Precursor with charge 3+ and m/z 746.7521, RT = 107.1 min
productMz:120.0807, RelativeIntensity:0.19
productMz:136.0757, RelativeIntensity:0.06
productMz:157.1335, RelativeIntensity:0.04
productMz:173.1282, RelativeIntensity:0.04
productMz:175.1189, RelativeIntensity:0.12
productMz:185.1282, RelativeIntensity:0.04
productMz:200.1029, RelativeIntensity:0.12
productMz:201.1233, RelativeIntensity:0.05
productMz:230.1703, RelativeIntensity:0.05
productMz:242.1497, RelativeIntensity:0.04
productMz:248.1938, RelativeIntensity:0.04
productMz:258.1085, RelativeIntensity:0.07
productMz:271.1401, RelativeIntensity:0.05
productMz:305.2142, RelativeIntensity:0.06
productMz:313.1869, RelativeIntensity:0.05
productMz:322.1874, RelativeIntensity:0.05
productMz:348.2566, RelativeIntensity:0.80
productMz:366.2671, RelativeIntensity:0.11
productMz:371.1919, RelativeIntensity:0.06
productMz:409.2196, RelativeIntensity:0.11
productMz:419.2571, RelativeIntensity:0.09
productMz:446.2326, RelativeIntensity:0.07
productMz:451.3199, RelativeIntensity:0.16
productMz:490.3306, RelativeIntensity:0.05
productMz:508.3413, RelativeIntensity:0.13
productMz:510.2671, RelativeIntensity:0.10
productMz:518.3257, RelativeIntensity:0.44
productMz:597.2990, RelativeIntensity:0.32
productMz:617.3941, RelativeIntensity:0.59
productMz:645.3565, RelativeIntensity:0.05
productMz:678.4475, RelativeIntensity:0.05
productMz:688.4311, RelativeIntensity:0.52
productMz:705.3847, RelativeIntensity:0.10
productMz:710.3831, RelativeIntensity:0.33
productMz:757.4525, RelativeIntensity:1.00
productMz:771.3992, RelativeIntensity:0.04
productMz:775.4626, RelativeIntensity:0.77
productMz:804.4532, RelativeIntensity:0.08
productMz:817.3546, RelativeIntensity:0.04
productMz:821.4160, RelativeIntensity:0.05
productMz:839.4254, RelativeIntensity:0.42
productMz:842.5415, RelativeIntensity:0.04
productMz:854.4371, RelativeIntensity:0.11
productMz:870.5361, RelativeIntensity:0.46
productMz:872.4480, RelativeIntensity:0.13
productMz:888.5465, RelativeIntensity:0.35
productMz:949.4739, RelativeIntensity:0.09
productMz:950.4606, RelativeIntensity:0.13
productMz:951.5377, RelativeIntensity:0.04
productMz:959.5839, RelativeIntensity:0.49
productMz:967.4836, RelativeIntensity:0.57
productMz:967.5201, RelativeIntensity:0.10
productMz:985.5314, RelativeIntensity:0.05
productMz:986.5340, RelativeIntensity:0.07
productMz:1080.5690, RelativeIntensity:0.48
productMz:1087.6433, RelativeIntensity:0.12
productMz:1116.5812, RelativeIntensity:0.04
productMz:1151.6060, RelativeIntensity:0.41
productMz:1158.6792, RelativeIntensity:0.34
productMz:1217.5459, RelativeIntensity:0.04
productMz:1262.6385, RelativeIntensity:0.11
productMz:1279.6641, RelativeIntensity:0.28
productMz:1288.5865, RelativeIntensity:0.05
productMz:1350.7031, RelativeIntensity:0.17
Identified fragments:
175.12	y1
322.19	y2
409.22	y3
510.27	y4
597.30	y5
710.38	y6
839.43	y7
967.48	y8
1080.57	y9
1151.61	y10
1279.66	y11
1350.70	y12
419.26	b1
518.33	b2
617.39	b3
688.43	b4
775.46	b5
888.55	b6
959.58	b7
1087.64	b8
1158.68	b9
821.42	y7-18
949.47	y8-18
950.46	y8-17
1262.64	y11-17
757.45	b5-18
870.54	b6-18
490.33	a2
157.13	internal LA-28
173.13	internal SL-28
185.13	internal LA
200.10	internal AQ
201.12	internal SL
242.15	internal LQ
258.11	internal QE
271.14	internal AQA
313.19	internal LAQ
371.19	internal LQE
120.08	imm F
305.21	whole tag
Possible peptides:
1. [+304.2071]-NVVASLAQALQELSTSFR: 0.99
Theoretical neutral mass: 2237.2340 Da; Explained intensity: 80%; Bond coverage: 17 of 17; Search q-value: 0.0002; Source protein: Syntaxin 16 (Stx16, D3Z9R7); Protein positions: 161-178; Protein's organism: Rattus norvegicus

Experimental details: The sample under study is from Rattus norvegicus. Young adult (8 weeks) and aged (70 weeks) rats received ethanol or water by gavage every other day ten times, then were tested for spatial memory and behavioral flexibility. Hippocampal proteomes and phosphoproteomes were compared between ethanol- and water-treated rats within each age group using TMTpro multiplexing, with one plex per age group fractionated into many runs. Sample conditions: material: hippocampus; time: aged (70 weeks old at start); tmt mix: ethanol gavage and water gavage rats; fraction: 12. The protease here was trypsin. Instrument used: Q Exactive HF.